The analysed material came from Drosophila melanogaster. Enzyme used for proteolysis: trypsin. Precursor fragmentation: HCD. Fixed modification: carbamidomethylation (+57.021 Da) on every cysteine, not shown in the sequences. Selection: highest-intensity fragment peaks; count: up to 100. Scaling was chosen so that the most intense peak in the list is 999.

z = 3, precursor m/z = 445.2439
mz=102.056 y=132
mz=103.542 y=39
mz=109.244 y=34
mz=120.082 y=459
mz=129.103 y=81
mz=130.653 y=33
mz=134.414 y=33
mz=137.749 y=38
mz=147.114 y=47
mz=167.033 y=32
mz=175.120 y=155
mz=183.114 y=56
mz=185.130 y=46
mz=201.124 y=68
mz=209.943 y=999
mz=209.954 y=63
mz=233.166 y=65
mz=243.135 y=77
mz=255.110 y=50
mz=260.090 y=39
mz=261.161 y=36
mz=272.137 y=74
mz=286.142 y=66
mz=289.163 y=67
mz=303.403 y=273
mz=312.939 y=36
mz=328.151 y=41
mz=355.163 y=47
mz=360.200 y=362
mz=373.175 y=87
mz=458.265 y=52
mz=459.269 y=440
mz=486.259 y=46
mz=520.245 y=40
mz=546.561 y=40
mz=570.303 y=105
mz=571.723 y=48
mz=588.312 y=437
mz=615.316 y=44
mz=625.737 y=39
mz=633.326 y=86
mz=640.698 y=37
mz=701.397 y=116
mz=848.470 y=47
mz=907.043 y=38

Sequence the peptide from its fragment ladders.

For the precursor at m/z 445.2439 in charge state 3+, the neutral mass is 1332.710 Da.

y-ion series, C-terminus onward, starting at 19.018 (water plus a proton):
y1 175.120: +156.102 = R
y2 289.163: +114.043 = N
y3 360.200: +71.037 = A
y4 459.269: +99.069 = V
y5 588.312: +129.043 = E
y6 701.397: +113.085 = L/I
y7 848.470: +147.073 = F
Subtracting the last y ion from MH+: 485.25 = a gap that this step does not resolve

b series (read from the N-terminus; start 1.007, a proton):
b2 201.124: +200.117 = perhaps L/I + S, or T + V (order unknown)
b4 373.175: +172.051 = perhaps D + G (order unknown)
b5 486.259: +113.084 = L/I
b6 633.326: +147.067 = F

Together the steps give [gap 200.117][gap 172.051]LFLEVANR, with each open stretch written as its mass. Each L may be isoleucine.

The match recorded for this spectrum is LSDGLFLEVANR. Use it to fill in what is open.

LS weighs 200.116, for the gap of 200.117.
DG weighs 172.048, for the gap of 172.051.
The peptide's calculated mass is 1332.704 Da.

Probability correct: 0.99
Assigned peaks: y1 at 175.120; y2 at 289.163; y3 at 360.200; y4 at 459.269; y5 at 588.312; y6 at 701.397; y7 at 848.470; b2 at 201.124; b4 at 373.175; b5 at 486.259; b6 at 633.326; y2-NH3 at 272.137; y5-H2O at 570.303; b2-H2O at 183.114; b4-H2O at 355.163; b6-H2O at 615.316; a5 at 458.265; internal LF-CO at 233.166; internal LE at 243.135; internal SDG at 260.090; internal LF at 261.161; internal DGL at 286.142; immonium E at 102.056; immonium F at 120.082